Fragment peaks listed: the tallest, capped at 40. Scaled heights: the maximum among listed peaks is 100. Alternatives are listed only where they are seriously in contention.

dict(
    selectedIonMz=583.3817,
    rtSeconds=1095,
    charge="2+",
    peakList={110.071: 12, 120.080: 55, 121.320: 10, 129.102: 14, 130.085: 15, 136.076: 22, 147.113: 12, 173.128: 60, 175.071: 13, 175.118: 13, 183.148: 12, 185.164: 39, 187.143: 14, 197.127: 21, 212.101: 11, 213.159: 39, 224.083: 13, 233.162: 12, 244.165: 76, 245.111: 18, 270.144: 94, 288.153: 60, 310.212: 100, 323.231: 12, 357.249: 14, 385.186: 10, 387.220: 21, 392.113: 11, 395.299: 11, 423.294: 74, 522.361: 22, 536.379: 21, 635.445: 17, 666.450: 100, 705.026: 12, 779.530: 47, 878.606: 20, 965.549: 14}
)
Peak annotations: 129.102 [y1-H2O], 130.085 [y1-NH3], 147.113 [y1], 175.071 [b2], 185.164 [IV-CO internal], 197.127 [PV internal], 213.159 [IV internal], 244.165 [y2], 270.144 [b3-H2O], 288.153 [b3], 310.212 [VLP internal], 357.249 [y3], 387.220 [b4], 423.294 [IVLP internal], 666.450 [y6], 779.530 [y7], 878.606 [y8]
Assignment: SSIVLPVLIPK, probability 99%
Modifications: none
Elemental formula: C56H100N12O14
Monoisotopic mass: 1164.7482 Da
Backbone bonds with an ion: 7 of 10
Organism: Dictyostelium discoideum

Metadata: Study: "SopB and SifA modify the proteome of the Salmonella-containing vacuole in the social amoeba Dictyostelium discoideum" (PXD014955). Species listed for the study: Dictyostelium discoideum and Salmonella enterica subsp. enterica serovar Typhimurium str. 14028S. Sample conditions: fraction: gel slice 2. Enzyme: trypsin. Peptides were fragmented with HCD and the spectra were recorded on Q Exactive.